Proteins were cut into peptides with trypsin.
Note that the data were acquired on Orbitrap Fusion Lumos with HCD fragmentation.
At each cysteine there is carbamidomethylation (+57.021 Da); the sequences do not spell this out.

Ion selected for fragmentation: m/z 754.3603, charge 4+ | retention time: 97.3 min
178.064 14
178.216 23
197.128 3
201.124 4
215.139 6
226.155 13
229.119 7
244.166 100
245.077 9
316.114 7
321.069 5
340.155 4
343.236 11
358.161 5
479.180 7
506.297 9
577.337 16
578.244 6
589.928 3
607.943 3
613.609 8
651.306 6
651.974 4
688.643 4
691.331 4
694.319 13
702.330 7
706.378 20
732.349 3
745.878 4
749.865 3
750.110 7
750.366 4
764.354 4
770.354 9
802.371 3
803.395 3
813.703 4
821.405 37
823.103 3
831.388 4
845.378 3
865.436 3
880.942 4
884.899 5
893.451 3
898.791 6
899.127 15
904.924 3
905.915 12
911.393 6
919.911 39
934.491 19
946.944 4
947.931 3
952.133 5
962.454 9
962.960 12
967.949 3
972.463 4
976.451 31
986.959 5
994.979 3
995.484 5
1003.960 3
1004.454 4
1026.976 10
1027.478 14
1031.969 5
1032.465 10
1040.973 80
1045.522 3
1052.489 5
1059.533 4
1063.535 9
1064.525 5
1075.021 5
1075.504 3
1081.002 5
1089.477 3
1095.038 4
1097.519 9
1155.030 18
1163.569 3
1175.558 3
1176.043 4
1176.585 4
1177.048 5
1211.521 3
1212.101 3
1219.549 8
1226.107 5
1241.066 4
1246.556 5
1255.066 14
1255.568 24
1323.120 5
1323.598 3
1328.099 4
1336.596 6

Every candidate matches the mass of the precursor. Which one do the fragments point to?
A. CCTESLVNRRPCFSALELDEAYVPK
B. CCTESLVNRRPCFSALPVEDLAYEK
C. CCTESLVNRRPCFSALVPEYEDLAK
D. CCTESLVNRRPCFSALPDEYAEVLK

(A)
The b and y ions that match come to 24 for A, 10 for B, 10 for C and 10 for D.

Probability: 99%
Annotated peaks: 197.128 internal-VP, 201.124 internal-SL, 226.155 y2-H2O, 229.119 internal-LD, 244.166 y2, 245.077 internal-DE, 316.114 internal-DEA, 321.069 b2, 343.236 y3, 358.161 internal-ELD, 479.180 internal-DEAY, 506.297 y4, 577.337 y5, 589.928 b14+++, 613.609 b15+++, 651.306 b16+++, 694.319 b17+++, 706.378 y6, 749.865 precursor-H2O++++, 750.110 precursor-NH3++++, 750.366 precursor-NH3++++ iso1, 770.354 b19+++, 803.395 y7-H2O, 821.405 y7, 898.791 y23+++, 899.127 y23+++ iso1, 911.393 b15-NH3++, 919.911 b15++, 934.491 y8, 952.133 y24+++, 976.451 b16++, 1031.969 b17-H2O++, 1032.465 b17-NH3++, 1040.973 b17++, 1045.522 y9-H2O, 1063.535 y9, 1097.519 b18++, 1155.030 b19++, 1219.549 b20++, 1246.556 b21-NH3++, 1255.066 b21++, 1255.568 b21++ iso1, 1328.099 b22-NH3++, 1336.596 b22++